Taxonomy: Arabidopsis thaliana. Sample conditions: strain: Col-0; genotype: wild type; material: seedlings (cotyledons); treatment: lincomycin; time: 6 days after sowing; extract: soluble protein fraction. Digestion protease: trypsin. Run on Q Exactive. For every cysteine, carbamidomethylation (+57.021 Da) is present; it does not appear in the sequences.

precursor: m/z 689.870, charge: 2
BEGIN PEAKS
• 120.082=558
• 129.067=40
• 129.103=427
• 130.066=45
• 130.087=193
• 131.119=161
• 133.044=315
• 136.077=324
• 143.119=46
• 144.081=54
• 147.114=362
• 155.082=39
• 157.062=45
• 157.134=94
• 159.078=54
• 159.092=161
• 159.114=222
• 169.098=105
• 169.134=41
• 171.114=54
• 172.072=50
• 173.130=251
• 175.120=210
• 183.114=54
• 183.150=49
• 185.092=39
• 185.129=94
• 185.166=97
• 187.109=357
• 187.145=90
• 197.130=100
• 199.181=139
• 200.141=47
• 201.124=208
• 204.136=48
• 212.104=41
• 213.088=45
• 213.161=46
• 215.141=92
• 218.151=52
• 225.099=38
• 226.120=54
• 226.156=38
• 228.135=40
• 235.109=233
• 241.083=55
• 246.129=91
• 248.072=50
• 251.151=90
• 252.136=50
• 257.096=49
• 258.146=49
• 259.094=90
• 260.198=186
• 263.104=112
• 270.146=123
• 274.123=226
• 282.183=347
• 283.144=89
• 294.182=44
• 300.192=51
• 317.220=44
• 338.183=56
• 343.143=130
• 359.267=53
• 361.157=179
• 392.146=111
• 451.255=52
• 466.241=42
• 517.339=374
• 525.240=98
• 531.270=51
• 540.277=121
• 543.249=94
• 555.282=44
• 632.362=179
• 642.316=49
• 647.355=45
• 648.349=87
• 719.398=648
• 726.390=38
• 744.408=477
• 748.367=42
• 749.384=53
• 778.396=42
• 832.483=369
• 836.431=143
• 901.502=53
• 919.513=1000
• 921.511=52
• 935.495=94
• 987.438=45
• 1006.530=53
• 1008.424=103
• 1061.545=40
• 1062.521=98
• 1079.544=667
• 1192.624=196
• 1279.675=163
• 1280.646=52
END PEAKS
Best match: VSLCSLSDGTVLK
Est. probability: 99%
Modified residues: only the fixed ones
Share of listed intensity explained: 58%
Bond coverage: 11 of 12
Matched peaks: {"y9": 919.513, "y10": 1079.544, "y7": 719.398, "y1-H2O": 129.103, "y5": 517.339, "y8": 832.483, "y1": 147.114, "b2": 187.109, "b3-H2O": 282.183, "Imm-C(cam)": 133.044, "int(SL-CO)": 173.130, "int(LC)": 274.123, "a2": 159.114, "int(SL)": 201.124, "y11": 1192.624, "y1-NH3": 130.087, "y2": 260.198, "int(SLC)": 361.157, "y6": 632.362, "y12": 1279.675, "int(SLC-H2O)": 343.143, "y10++": 540.277, "b2-H2O": 169.098, "y10-NH3": 1062.521, "int(VL-CO)": 185.166, "int(LC-CO)": 246.129, "int(SL-H2O)": 183.114, "int(GT)": 159.078, "y9-H2O": 901.502, "y3": 359.267, "y9-H2O++": 451.255, "y10-H2O++": 531.270, "b3": 300.192, "int(CS)": 248.072, "int(GTV)": 258.146, "int(VL)": 213.161, "y10-H2O": 1061.545}